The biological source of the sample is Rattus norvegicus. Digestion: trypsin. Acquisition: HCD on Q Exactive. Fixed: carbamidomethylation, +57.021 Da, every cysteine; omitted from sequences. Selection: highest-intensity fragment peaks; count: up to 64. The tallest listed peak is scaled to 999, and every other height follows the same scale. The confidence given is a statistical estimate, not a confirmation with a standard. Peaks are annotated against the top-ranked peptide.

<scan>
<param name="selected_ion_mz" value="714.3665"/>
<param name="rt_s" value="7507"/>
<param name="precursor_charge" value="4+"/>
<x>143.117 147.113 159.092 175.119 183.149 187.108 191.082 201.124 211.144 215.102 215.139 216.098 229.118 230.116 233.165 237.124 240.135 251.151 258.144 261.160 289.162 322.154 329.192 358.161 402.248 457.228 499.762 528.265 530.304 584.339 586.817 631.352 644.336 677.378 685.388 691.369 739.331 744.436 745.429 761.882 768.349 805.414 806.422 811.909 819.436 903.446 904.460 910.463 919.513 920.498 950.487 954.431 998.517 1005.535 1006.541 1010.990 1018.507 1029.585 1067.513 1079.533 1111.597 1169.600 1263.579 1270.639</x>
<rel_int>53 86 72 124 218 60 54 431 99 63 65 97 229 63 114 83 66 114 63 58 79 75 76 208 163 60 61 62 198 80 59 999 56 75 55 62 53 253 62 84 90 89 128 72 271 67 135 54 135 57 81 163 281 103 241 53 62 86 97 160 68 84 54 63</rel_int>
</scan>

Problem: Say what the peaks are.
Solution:
- y1, 175.12
- y2, 289.16
- y3, 402.25
- y4, 530.30
- y5, 631.35
- y6, 744.44
- y7, 904.46
- y8, 1018.51
- b2, 229.12
- b3, 358.16
- b4, 457.23
- b5, 528.27
- b15(2+), 811.91
- b17-17(2+), 910.46
- a2, 201.12
- internal LT, 215.14
- internal TN, 216.10

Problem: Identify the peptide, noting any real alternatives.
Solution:
* DLEVALTHKDDNISALTNCITQLNR, 99%

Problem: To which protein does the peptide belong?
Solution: MIA SH3 domain ER export factor 3 (Mia3, A0ABK0LMS4), residues 1456 to 1480.

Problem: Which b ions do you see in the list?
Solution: b2, b3, b4, b5 and b15.

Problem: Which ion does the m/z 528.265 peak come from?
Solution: That peak, m/z 528.265, is b5: the first 5 residues (DLEVA), charge 1+.

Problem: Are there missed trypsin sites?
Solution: 1, after K9.